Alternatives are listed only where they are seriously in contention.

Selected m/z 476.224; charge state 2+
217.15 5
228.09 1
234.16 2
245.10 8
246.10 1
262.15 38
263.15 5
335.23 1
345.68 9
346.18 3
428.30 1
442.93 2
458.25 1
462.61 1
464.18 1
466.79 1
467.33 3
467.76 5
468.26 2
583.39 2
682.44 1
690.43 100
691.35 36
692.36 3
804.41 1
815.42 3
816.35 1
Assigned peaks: 335.23 y3 +TSK | 690.43 y6 +PEE | 345.68 y6^2 | 262.15 b2 +FN | 217.15 y2-NH3 | 245.10 b2-NH3 | 467.33 precursor-H2O^2 | 691.35 y6 iso1
Peptide: FNPEETSK, 0.99
Modified residues: none
Intensity explained: 84%
Bond coverage: 2 of 7
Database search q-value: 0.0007
Source protein: Phosphoglycerate kinase (pgk, B7GQU7)
Species: Bifidobacterium longum
Measured neutral mass: 950.433 Da
Residues whose order the peaks leave open: F1-N2, P3-E5, T6-K8

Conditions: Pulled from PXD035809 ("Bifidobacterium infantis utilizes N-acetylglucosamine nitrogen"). Species in the dataset: Bifidobacterium longum subsp. infantis and Bifidobacterium longum subsp. infantis ATCC 15697 = JCM 1222 = DSM 20088. Conditions of this sample: strain: ATCC 15697 (UMA 272); material: cells; medium: modified MRS with L-cysteine 0.03% only; time: mid-exponential phase. Protease: trypsin. The spectra were recorded on Orbitrap Fusion. Low-resolution MS/MS; allow 0.5 m/z on fragment masses.